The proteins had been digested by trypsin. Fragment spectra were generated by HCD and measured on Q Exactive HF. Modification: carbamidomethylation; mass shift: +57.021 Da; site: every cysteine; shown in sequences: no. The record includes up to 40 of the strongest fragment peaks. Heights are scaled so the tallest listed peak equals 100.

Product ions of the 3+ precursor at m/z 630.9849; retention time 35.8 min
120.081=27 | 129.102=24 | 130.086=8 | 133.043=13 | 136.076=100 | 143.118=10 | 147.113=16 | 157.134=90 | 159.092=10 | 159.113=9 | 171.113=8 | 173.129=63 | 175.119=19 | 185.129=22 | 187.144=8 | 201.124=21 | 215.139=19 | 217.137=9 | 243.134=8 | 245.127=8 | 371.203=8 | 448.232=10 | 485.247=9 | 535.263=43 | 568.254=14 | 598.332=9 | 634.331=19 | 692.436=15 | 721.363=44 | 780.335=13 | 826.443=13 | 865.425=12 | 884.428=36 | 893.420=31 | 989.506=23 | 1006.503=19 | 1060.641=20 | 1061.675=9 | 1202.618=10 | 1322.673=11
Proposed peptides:
#1 AISSCGLNVYDILNHSK, secure
Precursor mass error: +1.2 ppm; Backbone bonds with an ion: 8 of 16; Order taken from the database: A1-I2, S3-L7, N8-V9, D11-I12, H15-S16
Annotation: 129.102 = y1-H2O+ | 130.086 = y1-NH3+ | 133.043 = imm(C(cam)) | 136.076 = imm(Y) | 147.113 = y1+ | 157.134 = a2+ | 185.129 = b2+ | 371.203 = y3+ | 485.247 = y4+ | 598.332 = y5+ | 826.443 = y7+ | 884.428 = b9-H2O+ | 989.506 = y8+ | 1202.618 = y10+
Probable second peptide in the scan: LEGMHPDLIYSVSWSR, 3+, precursor 630.64. Ions: 175.119 = y1+ | 243.134 = b2+ | 448.232 = y3+ | 535.263 = y4+ | 568.254 = b5+ | 634.331 = y5+ | 721.363 = y6+ | 780.335 = b7+ | 893.420 = b8+ | 1006.503 = b9+ | 1322.673 = y11+